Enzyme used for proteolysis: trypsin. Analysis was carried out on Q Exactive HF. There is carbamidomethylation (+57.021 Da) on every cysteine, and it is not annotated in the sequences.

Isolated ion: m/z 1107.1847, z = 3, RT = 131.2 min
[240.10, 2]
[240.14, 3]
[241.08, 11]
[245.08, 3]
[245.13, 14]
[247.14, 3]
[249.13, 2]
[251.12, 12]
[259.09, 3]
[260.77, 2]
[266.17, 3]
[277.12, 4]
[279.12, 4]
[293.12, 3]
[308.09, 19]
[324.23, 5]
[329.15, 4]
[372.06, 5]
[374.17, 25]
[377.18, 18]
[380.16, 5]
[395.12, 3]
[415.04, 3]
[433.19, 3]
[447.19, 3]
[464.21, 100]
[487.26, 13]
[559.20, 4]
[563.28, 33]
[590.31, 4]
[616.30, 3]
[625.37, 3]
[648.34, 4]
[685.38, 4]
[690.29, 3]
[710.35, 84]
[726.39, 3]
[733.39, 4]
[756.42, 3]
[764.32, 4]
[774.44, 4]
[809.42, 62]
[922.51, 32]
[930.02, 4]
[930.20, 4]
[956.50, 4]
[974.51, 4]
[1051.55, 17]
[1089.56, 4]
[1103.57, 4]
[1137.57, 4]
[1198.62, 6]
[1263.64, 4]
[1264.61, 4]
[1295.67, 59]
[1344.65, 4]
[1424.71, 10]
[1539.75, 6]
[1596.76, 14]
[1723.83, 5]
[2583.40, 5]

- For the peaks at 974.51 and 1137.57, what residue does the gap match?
  Here the gap is 163.06, a match for tyrosine (Y) with its residue mass of 163.06.

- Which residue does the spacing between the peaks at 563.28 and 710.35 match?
  Delta = 147.07; match: phenylalanine (F) (residue mass 147.07).

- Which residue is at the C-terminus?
  R (arginine).

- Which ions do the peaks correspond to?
  * 241.08 = internal EE-H2O
* 245.08 = internal DE
* 245.13 = internal PF
* 247.14 = internal VF
* 249.13 = internal FT
* 251.12 = a2
* 259.09 = internal EE
* 277.12 = internal FE
* 279.12 = b2
* 293.12 = internal YE
* 324.23 = internal PIL
* 329.15 = internal EAQ
* 374.17 = internal EPF
* 377.18 = y3
* 380.16 = b3
* 447.19 = y4-NH3
* 464.21 = y4
* 487.26 = internal PFEI
* 563.28 = y5
* 590.31 = b5
* 648.34 = y11 2+
* 685.38 = b6-H2O
* 710.35 = y6
* 733.39 = internal PFEIVF
* 756.42 = b7-H2O
* 809.42 = y7
* 922.51 = y8
* 956.50 = b9-H2O
* 974.51 = b9
* 1051.55 = y9
* 1137.57 = b10
* 1198.62 = y10
* 1295.67 = y11
* 1424.71 = y12
* 1539.75 = y13
* 1596.76 = y14

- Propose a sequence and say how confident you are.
  1. MFTPILAEAYEEAQEGDEPFEIVFVSSDR - 90%

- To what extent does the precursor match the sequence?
  The expected m/z is 1107.1832, making the error +1.3 ppm.

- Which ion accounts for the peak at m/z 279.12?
  The identity of the m/z 279.12 peak is b2: the first 2 residues (MF), charge 1+.

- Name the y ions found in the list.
  y3, y4, y5, y6, y7, y8, y9, y10, y11, y12, y13 and y14.

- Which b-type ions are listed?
  b2, b3, b5, b9 and b10.